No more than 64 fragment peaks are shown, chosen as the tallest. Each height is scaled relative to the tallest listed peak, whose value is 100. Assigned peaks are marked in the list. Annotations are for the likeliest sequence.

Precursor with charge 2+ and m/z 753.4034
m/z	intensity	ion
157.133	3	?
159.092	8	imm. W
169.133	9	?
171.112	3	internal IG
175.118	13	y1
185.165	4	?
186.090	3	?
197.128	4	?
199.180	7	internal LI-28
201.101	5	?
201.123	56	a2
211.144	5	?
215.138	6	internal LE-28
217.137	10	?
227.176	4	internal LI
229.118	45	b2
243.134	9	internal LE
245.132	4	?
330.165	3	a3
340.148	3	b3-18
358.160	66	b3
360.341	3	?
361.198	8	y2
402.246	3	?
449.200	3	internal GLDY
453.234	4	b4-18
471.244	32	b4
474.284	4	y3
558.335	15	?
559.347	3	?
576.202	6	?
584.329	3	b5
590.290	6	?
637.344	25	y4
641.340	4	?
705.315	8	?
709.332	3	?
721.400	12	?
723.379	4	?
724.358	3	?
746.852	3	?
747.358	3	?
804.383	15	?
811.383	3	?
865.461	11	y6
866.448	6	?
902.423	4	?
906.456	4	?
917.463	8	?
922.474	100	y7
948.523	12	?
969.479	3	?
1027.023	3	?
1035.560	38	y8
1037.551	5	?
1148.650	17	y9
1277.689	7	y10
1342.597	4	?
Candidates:
1. DLELIGLDYLWR (99%)
Modified residues: none
Formula: C71H108N16O20
Intensity explained: 71%
Bond coverage: 9 of 11
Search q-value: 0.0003
Observed mass: 1504.792 Da

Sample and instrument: Species: Cricetulus griseus. Recorded for this sample: strain: CHO-K1 (monoclonal antibody producing); material: cells; medium: SFM-II; treatment: temperature shift to 31 °C. The proteins underwent trypsin digestion. Fragmentation by HCD; spectra measured on Orbitrap Eclipse.